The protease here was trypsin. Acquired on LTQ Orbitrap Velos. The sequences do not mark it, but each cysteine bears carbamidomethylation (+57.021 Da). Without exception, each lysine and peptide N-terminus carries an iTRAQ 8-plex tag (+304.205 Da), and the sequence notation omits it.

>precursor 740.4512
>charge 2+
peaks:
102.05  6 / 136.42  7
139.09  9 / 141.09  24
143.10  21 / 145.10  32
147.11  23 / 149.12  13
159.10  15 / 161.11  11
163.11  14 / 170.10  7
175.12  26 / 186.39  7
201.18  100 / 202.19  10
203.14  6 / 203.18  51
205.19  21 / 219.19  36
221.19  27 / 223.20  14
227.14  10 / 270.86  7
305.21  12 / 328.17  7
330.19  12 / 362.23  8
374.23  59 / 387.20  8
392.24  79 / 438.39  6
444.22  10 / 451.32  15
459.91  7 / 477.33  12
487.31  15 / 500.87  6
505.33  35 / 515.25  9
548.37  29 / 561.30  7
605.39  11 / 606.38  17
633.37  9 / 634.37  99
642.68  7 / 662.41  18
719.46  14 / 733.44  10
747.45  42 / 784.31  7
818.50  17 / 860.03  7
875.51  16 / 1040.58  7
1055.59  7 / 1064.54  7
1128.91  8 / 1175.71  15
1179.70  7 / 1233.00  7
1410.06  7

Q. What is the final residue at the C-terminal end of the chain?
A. Lysine, symbol K.

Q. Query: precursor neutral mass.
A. Take the m/z, subtract 1.00728, multiply what remains by 2, and you get 1478.888 Da.

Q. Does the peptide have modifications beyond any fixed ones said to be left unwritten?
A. Nope.

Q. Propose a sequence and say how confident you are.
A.
#1 SIELAGGPK (99%)

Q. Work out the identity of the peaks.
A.
b(3)	634.37
b(1)	392.24
b(4)	747.45
b(2)	505.33
y(2)	548.37
y(4)	662.41
a(3)	606.38
b(5)	818.50
b(6)	875.51
b(2)-18	487.31
y(1)	451.32
a(4)	719.46
a(2)	477.33
cleaved tag	305.21
y(3)	605.39
y(5)	733.44
immonium E	102.05

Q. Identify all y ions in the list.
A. y1, y2, y3, y4 and y5.

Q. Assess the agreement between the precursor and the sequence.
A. From the calculated m/z, 740.4532, an error of -2.7 ppm follows.

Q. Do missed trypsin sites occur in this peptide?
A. No site was missed.

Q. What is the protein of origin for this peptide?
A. Plant heme peroxidase family profile domain-containing protein (PTTT1_LOCUS40768, A0A8J9TAI0), residues 134 to 142.